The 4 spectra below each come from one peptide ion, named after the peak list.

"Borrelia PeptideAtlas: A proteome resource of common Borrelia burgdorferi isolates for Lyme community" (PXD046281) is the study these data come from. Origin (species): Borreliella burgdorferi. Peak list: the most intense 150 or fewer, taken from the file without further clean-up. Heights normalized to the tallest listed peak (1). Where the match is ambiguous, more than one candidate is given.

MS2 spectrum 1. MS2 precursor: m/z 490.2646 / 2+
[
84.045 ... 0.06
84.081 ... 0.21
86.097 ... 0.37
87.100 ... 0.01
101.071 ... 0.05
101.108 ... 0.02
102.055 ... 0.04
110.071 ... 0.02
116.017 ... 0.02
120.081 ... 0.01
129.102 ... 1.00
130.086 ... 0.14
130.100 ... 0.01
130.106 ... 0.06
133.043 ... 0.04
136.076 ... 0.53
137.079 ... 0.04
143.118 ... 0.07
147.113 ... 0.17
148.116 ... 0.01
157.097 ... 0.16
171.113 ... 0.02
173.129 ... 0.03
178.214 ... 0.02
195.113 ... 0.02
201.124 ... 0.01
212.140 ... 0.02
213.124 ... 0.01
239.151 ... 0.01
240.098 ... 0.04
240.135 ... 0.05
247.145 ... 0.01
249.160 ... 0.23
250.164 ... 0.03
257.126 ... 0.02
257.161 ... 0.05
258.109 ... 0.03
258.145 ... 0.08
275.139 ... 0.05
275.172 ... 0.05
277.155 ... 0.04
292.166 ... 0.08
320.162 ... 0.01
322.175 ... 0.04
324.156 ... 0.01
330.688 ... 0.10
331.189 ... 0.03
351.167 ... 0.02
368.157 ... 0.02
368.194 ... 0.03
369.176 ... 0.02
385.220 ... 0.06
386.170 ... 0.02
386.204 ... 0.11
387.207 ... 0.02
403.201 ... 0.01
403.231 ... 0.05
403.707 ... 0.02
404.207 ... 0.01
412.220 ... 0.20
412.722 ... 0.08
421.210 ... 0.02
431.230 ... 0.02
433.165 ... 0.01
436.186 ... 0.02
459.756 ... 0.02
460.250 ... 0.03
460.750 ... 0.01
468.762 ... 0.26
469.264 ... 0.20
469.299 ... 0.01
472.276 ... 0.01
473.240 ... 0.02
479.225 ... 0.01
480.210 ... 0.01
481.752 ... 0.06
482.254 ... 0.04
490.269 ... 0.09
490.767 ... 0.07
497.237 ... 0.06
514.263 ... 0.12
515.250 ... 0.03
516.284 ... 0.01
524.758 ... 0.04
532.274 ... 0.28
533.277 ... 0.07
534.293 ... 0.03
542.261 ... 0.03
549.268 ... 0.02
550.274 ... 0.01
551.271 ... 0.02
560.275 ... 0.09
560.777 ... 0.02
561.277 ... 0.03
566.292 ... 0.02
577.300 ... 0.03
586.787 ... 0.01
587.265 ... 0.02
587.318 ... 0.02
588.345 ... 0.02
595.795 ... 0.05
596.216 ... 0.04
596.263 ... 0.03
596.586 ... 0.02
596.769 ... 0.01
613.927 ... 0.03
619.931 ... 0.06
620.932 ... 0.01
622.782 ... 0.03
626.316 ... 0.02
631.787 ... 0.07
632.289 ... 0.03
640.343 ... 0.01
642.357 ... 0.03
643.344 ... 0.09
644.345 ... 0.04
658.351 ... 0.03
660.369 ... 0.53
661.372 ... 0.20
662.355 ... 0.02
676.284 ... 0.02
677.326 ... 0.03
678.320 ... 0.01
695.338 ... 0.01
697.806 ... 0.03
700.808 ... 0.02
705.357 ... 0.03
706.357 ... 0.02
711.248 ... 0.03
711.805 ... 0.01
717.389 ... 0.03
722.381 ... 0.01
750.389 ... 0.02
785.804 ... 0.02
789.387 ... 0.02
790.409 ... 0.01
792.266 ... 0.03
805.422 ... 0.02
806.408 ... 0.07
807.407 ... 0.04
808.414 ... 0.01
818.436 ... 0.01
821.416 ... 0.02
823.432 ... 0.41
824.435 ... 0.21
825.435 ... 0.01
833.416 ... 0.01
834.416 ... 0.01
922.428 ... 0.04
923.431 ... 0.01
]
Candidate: (ac)-LYKEQQK picked at isotope +1 (prob. 90%)
PTMs: acetylation on the N-terminus
Calculated mass: 977.5182 Da
Intensity explained: 65%
Neutral mass: 978.515 Da (M+1 peak)
Annotation: 84.045 -> imm. E-H2O, 84.081 -> imm. K-NH3, 86.097 -> imm. L/I, 87.100 -> imm. L/I+i, 101.071 -> imm. Q, 101.108 -> imm. K, 102.055 -> imm. E, 129.102 -> y1-H2O, 130.086 -> y1-NH3, 130.106 -> y1-H2O+i, 136.076 -> imm. Y, 137.079 -> imm. Y+i, 147.113 -> y1, 148.116 -> y1+i, 240.098 -> EQ-H2O internal, 257.126 -> QQ internal, 257.161 -> y2-H2O, 258.109 -> EQ internal, 258.145 -> y2-NH3, 275.172 -> y2, 292.166 -> YK internal, 322.175 -> y5-NH3^2, 330.688 -> y5^2, 331.189 -> y5^2+i, 368.157 -> EQQ-H2O internal, 385.220 -> y3-H2O, 386.170 -> EQQ internal, 386.204 -> y3-NH3, 387.207 -> y3-NH3+i, 403.201 -> YKE-H2O internal, 403.231 -> y3, 403.707 -> y6-NH3^2, 404.207 -> y6-NH3^2+i, 412.220 -> y6^2, 412.722 -> y6^2+i, 421.210 -> YKE internal, 514.263 -> y4-H2O, 515.250 -> y4-NH3, 532.274 -> y4, 533.277 -> y4+i, 549.268 -> YKEQ internal, 550.274 -> YKEQ internal+i, 642.357 -> y5-H2O, 643.344 -> y5-NH3, 644.345 -> y5-NH3+i, 660.369 -> y5, 661.372 -> y5+i, 805.422 -> y6-H2O, 806.408 -> y6-NH3, 807.407 -> y6-NH3+i, 808.414 -> y6-NH3+2i, 823.432 -> y6, 824.435 -> y6+i, 825.435 -> y6+2i

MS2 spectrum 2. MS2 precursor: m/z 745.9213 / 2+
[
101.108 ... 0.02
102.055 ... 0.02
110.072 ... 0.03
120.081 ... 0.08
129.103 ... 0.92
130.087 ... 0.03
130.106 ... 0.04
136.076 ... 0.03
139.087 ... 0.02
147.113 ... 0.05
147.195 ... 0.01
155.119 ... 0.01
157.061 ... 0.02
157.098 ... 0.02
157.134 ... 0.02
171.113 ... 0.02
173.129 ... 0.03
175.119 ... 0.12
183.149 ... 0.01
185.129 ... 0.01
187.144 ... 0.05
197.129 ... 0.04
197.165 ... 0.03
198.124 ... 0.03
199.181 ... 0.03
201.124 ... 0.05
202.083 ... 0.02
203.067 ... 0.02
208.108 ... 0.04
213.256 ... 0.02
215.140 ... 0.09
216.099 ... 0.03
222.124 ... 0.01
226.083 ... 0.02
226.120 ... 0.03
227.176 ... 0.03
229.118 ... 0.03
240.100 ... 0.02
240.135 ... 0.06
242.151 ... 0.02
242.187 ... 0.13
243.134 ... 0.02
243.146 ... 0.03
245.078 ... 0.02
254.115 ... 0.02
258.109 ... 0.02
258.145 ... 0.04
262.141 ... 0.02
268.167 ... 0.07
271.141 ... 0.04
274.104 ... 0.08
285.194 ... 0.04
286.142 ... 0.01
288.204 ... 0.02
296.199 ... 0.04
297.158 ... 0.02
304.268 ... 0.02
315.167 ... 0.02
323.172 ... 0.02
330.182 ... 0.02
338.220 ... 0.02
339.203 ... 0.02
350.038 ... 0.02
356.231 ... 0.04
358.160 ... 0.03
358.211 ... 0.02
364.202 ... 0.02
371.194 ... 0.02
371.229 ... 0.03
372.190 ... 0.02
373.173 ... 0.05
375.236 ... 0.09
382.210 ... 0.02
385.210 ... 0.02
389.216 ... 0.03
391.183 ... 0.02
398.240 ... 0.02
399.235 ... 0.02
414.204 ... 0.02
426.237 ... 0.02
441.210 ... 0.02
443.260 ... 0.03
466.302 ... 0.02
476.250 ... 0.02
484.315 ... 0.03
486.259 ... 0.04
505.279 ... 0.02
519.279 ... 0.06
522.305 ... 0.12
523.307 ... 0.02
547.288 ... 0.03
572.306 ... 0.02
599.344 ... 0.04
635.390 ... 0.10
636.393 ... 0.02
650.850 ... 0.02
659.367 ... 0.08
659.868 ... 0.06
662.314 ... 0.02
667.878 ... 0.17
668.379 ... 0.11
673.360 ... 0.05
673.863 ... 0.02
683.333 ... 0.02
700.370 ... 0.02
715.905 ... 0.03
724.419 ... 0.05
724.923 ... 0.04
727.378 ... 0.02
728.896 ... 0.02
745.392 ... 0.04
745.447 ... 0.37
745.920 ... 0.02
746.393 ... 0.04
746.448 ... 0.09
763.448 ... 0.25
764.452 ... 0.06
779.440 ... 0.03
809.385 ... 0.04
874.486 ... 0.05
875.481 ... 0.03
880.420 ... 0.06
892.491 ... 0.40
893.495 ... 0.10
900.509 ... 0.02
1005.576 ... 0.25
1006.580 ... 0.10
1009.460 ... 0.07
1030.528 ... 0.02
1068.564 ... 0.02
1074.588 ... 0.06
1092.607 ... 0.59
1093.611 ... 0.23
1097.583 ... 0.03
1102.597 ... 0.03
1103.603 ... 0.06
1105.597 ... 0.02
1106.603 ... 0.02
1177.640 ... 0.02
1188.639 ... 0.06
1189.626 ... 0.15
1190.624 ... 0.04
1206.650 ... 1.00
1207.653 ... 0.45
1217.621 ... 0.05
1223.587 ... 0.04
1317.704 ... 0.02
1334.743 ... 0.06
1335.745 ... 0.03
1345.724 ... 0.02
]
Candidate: (ac)-IKNSLEQLFSIR picked at isotope +1 (prob. 99%)
PTMs: acetylation on the N-terminus
Calculated mass: 1488.8300 Da
Intensity explained: 56%
Neutral mass: 1489.828 Da (M+1 peak)
Annotation: 101.108 -> imm. K, 102.055 -> imm. E, 120.081 -> imm. F, 173.129 -> SL-CO internal, 175.119 -> y1, 201.124 -> SL internal, 202.083 -> NS internal, 215.140 -> LE-CO internal, 240.100 -> EQ-H2O internal, 242.151 -> QL internal, 243.134 -> LE internal, 243.146 -> KN internal, 258.109 -> EQ internal, 288.204 -> y2, 297.158 -> NSL-H2O internal, 315.167 -> NSL internal, 330.182 -> KNS internal, 358.211 -> y3-NH3, 364.202 -> b6^2, 371.194 -> LEQ internal, 375.236 -> y3, 389.216 -> QLF internal, 398.240 -> b3, 443.260 -> KNSL internal, 476.250 -> QLFS internal, 505.279 -> y4-NH3, 522.305 -> y4, 523.307 -> y4+i, 635.390 -> y5, 636.393 -> y5+i, 659.367 -> y11-NH3^2, 659.868 -> y11-NH3^2+i, 667.878 -> y11^2, 668.379 -> y11^2+i, 763.448 -> y6, 764.452 -> y6+i, 874.486 -> y7-H2O, 875.481 -> y7-H2O+i, 892.491 -> y7, 893.495 -> y7+i, 1005.576 -> y8, 1006.580 -> y8+i, 1074.588 -> y9-H2O, 1092.607 -> y9, 1093.611 -> y9+i, 1188.639 -> y10-H2O, 1189.626 -> y10-NH3, 1190.624 -> y10-NH3+i, 1206.650 -> y10, 1207.653 -> y10+i, 1334.743 -> y11, 1335.745 -> y11+i

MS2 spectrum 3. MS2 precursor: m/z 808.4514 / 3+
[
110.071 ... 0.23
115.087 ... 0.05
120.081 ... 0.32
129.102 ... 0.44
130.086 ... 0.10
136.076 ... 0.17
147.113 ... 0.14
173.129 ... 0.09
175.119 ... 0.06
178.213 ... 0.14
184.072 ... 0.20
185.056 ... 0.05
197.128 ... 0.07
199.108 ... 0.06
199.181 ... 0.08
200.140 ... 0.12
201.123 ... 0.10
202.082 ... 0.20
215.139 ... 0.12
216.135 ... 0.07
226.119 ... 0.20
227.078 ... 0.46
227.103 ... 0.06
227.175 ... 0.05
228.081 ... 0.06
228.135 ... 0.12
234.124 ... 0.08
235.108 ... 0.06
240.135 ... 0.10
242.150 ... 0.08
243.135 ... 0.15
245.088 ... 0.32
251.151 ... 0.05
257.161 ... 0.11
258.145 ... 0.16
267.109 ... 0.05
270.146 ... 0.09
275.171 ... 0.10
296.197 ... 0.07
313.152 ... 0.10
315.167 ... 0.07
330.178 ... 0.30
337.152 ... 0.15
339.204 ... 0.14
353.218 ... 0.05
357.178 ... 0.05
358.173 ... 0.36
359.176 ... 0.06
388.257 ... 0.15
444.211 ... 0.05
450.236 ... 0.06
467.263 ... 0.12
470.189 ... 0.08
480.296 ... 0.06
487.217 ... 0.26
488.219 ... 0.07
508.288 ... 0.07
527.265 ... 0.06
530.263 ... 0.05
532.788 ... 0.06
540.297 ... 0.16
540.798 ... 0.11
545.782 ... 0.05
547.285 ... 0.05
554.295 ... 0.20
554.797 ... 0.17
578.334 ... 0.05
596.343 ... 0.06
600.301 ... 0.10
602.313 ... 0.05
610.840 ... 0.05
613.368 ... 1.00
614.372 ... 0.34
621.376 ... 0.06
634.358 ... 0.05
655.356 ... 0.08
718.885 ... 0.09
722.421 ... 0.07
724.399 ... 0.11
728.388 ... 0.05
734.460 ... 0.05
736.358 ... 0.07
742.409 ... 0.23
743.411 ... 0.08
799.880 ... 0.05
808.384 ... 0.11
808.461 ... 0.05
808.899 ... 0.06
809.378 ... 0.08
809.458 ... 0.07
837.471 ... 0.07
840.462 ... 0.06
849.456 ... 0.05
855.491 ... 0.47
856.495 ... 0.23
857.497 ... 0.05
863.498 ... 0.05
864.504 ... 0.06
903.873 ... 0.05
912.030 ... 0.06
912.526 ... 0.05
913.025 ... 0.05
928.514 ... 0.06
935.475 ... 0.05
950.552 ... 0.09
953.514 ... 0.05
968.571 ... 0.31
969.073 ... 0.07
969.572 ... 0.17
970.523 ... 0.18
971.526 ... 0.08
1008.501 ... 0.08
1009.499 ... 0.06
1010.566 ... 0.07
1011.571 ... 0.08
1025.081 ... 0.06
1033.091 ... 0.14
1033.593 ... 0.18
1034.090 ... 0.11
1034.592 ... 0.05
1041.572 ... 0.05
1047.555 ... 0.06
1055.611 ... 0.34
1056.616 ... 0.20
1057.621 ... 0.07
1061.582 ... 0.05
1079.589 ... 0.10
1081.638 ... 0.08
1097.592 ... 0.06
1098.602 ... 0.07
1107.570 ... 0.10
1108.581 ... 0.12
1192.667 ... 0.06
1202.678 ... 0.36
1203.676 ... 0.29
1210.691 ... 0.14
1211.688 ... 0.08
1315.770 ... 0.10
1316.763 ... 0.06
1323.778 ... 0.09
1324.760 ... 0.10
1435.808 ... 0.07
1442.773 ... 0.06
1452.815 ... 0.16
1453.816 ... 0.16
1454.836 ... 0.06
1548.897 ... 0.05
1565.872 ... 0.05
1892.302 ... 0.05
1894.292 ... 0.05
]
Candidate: (ac)-SN(deam)IEILKEHLFSIIEPQLQK picked at isotope +1 (prob. 99%)
PTMs: acetylation on the N-terminus and deamidation on N2
Calculated mass: 2421.3155 Da
Intensity explained: 58%
Neutral mass: 2422.332 Da (M+1 peak)
Annotation: 110.071 -> imm. H, 120.081 -> imm. F, 129.102 -> y1-H2O, 130.086 -> y1-NH3, 147.113 -> y1, 173.129 -> SI-CO internal, 199.108 -> EP-CO internal, 199.181 -> IL-CO internal, 201.123 -> SI internal, 215.139 -> IE-CO internal, 226.119 -> PQ internal, 227.103 -> EP internal, 227.175 -> IL internal, 235.108 -> FS internal, 242.150 -> QL internal, 243.135 -> IE internal, 251.151 -> HL internal, 257.161 -> y2-H2O, 258.145 -> y2-NH3, 267.109 -> EH internal, 275.171 -> y2, 339.204 -> PQL internal, 388.257 -> y3, 467.263 -> PQLQ internal, 508.288 -> LKEH internal, 527.265 -> EHLF internal, 545.782 -> b9-NH3^2, 554.295 -> b9^2, 554.797 -> b9^2+i, 596.343 -> y5-NH3, 600.301 -> b5, 602.313 -> b10-NH3^2, 610.840 -> b10^2, 613.368 -> y5, 614.372 -> y5+i, 718.885 -> b12-H2O^2, 724.399 -> y6-H2O, 742.409 -> y6, 743.411 -> y6+i, 837.471 -> y7-H2O, 855.491 -> y7, 856.495 -> y7+i, 857.497 -> y7+2i, 912.030 -> y15^2, 912.526 -> y15^2+i, 913.025 -> y15^2+2i, 950.552 -> y8-H2O, 968.571 -> y8, 969.572 -> y8+i, 970.523 -> b8, 971.526 -> b8+i, 1033.091 -> y17^2, 1033.593 -> y17^2+i, 1034.090 -> y17^2+2i, 1034.592 -> y17^2+3i, 1055.611 -> y9, 1056.616 -> y9+i, 1057.621 -> y9+2i, 1079.589 -> a9, 1107.570 -> b9, 1108.581 -> b9+i, 1202.678 -> y10, 1203.676 -> y10+i, 1315.770 -> y11, 1316.763 -> y11+i, 1435.808 -> y12-NH3, 1452.815 -> y12, 1453.816 -> y12+i, 1454.836 -> y12+2i

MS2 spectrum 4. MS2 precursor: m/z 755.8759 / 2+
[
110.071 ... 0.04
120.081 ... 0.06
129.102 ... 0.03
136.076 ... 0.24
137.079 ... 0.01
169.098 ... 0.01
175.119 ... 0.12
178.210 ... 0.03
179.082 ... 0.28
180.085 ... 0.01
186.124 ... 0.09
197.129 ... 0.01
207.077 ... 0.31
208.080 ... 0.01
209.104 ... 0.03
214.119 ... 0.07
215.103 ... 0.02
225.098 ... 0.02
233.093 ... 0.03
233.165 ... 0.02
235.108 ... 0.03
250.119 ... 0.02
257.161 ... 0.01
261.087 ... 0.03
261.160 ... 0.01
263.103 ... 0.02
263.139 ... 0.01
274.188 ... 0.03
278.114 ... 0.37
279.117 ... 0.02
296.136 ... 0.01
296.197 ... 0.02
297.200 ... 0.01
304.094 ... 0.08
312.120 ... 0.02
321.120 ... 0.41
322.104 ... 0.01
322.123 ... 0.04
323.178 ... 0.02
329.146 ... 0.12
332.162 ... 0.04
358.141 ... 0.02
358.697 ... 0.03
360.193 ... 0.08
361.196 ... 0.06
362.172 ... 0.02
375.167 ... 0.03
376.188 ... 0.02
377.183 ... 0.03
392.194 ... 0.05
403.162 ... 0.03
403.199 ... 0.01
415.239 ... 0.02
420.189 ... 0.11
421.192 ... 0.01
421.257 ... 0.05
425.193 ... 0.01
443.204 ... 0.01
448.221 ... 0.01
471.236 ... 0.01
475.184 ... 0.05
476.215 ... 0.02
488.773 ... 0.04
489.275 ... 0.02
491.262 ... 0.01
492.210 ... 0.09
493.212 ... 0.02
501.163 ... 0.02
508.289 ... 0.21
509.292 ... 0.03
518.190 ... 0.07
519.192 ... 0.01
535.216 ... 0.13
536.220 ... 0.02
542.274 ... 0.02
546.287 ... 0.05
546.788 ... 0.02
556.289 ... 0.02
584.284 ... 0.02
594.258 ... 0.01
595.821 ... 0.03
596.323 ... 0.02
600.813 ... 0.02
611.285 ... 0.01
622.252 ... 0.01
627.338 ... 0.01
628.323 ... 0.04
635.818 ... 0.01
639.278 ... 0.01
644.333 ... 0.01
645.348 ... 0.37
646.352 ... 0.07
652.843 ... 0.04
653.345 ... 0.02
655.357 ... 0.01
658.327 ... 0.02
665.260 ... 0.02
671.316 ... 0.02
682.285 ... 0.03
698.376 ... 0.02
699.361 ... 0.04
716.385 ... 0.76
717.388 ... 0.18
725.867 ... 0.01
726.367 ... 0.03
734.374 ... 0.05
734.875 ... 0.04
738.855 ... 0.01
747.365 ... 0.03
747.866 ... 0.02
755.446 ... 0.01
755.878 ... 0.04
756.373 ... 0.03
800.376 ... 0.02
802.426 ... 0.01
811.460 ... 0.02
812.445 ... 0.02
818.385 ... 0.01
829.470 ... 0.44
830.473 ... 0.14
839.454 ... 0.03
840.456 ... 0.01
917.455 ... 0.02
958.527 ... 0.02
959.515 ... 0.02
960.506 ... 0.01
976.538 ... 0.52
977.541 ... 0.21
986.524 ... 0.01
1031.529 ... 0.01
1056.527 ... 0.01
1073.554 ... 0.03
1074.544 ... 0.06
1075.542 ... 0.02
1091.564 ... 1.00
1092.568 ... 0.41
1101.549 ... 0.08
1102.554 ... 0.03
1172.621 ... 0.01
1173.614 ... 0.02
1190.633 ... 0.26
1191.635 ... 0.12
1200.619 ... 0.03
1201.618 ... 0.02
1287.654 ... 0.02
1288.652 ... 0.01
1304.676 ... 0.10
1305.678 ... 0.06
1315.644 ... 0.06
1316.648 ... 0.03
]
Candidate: (ac)-YN(deam)VDFIAHSFVR (prob. 90%)
PTMs: acetylation on the N-terminus and deamidation on N2
Calculated mass: 1509.7252 Da
Intensity explained: 61%
Neutral mass: 1509.737 Da
Annotation: 110.071 -> imm. H, 120.081 -> imm. F, 136.076 -> imm. Y, 137.079 -> imm. Y+i, 175.119 -> y1, 209.104 -> AH internal, 215.103 -> N(deam)V internal, 225.098 -> HS internal, 233.165 -> FI-CO internal, 235.108 -> SF internal, 257.161 -> y2-NH3, 261.160 -> FI internal, 263.103 -> DF internal, 274.188 -> y2, 296.136 -> AHS internal, 358.697 -> y6^2, 362.172 -> VDF internal, 376.188 -> DFI internal, 415.239 -> y7^2, 421.257 -> y3, 443.204 -> AHSF internal, 471.236 -> HSFV internal, 488.773 -> y8^2, 489.275 -> y8^2+i, 491.262 -> y4-NH3, 508.289 -> y4, 509.292 -> y4+i, 546.287 -> y9^2, 546.788 -> y9^2+i, 595.821 -> y10^2, 596.323 -> y10^2+i, 627.338 -> y5-H2O, 628.323 -> y5-NH3, 644.333 -> y11-H2O^2, 645.348 -> y5, 646.352 -> y5+i, 698.376 -> y6-H2O, 699.361 -> y6-NH3, 716.385 -> y6, 717.388 -> y6+i, 747.365 -> p-NH3^2, 747.866 -> p-NH3^2+i, 755.878 -> p^2, 756.373 -> p^2+i, 811.460 -> y7-H2O, 812.445 -> y7-NH3, 829.470 -> y7, 830.473 -> y7+i, 958.527 -> y8-H2O, 959.515 -> y8-NH3, 960.506 -> y8-NH3+i, 976.538 -> y8, 977.541 -> y8+i, 1073.554 -> y9-H2O, 1074.544 -> y9-NH3, 1075.542 -> y9-NH3+i, 1091.564 -> y9, 1092.568 -> y9+i, 1172.621 -> y10-H2O, 1173.614 -> y10-NH3, 1190.633 -> y10, 1191.635 -> y10+i, 1287.654 -> y11-H2O, 1288.652 -> y11-H2O+i